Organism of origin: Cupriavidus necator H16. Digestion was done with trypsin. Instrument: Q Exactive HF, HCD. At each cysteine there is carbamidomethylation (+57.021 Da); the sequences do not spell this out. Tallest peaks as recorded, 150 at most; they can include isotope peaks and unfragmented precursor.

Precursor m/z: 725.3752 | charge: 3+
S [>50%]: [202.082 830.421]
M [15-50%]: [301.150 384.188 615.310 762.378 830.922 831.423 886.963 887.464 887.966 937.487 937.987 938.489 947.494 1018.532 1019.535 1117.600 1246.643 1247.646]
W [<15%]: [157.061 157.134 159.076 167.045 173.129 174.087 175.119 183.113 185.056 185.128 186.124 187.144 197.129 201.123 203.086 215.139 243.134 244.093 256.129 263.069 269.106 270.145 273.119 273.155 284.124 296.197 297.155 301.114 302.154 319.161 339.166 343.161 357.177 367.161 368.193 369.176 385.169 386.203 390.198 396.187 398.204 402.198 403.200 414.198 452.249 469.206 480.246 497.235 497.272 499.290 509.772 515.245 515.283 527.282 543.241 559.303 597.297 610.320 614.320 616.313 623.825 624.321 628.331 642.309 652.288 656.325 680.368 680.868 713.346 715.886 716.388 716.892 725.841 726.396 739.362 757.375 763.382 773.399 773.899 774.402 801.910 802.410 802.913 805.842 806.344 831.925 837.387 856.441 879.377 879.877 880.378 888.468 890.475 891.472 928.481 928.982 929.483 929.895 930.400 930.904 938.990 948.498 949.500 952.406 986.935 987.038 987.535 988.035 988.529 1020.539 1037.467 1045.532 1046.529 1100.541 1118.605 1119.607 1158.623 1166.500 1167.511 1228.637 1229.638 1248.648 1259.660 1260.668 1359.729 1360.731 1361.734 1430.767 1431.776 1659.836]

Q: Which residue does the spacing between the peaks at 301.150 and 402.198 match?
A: Spacing 101.048 -> threonine (T), residue mass 101.048.

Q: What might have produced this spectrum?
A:
#1 SNVTLGGN(+0.98)AIEVAGKFPQAGDK | 99%

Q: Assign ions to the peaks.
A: internal-AI-CO at 157.134 | internal-VT-CO at 173.129 | a2 at 174.087 | internal-VT-H2O at 183.113 | b2-NH3 at 185.056 | internal-AI at 185.128 | internal-GK at 186.124 | internal-TL-CO at 187.144 | internal-TL-H2O at 197.129 | internal-VT at 201.123 | b2 at 202.082 | b2 13C at 203.086 | internal-TL at 215.139 | internal-IE at 243.134 | internal-GN(+0.98)A at 244.093 | a3 at 273.155 | b3-NH3 at 284.124 | internal-PQA at 297.155 | internal-GGN(+0.98)A at 301.114 | b3 at 301.150 | b3 13C at 302.154 | y3 at 319.161 | internal-LGGN(+0.98) at 343.161 | internal-GN(+0.98)AI at 357.177 | b4-H2O at 384.188 | b4-NH3 at 385.169 | y4 at 390.198 | b4 at 402.198 | b4 13C at 403.200 | internal-PQAGD at 469.206 | b5-H2O at 497.272 | y10++ at 509.772 | b5 at 515.283 | y11++ at 559.303 | y6-H2O at 597.297 | y6 at 615.310 | y6 13C at 616.313 | y12++ at 623.825 | y12++ 13C at 624.321 | y13++ at 680.368 | y13++ 13C at 680.868 | y14++ at 715.886 | y14++ 13C at 716.388 | y14++ 13C2 at 716.892 | y7 at 762.378 | y7 13C at 763.382 | y15++ at 773.399 | y15++ 13C at 773.899 | y15++ 13C2 at 774.402 | y16++ at 801.910 | y16++ 13C at 802.410 | y16++ 13C2 at 802.913 | y17++ at 830.421 | y17++ 13C at 830.922 | y17++ 13C2 at 831.423 | y17++ 13C3 at 831.925 | y18++ at 886.963 | y18++ 13C at 887.464 | y18++ 13C2 at 887.966 | y18++ 13C3 at 888.468 | y8 at 890.475 | y8 13C at 891.472 | b10 at 928.481 | b10 13C at 929.483 | y19++ at 937.487 | y19++ 13C at 937.987 | y19++ 13C2 at 938.489 | y19++ 13C3 at 938.990 | y9 at 947.494 | y9 13C at 948.498 | y9 13C2 at 949.500 | y10 at 1018.532 | y10 13C at 1019.535 | y10 13C2 at 1020.539 | y11 at 1117.600 | y11 13C at 1118.605 | y11 13C2 at 1119.607 | y12-H2O at 1228.637 | y12-H2O 13C at 1229.638 | y12 at 1246.643 | y12 13C at 1247.646 | y12 13C2 at 1248.648 | y13 at 1359.729 | y13 13C at 1360.731 | y13 13C2 at 1361.734 | y14 at 1430.767 | y14 13C at 1431.776 | y17 at 1659.836

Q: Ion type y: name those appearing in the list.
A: y3, y4, y6, y7, y8, y9, y10, y11, y12, y13, y14, y15, y16, y17, y18 and y19.

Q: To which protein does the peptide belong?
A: Thiol peroxidase (tpx, Q0K6X1), residues 2 to 23.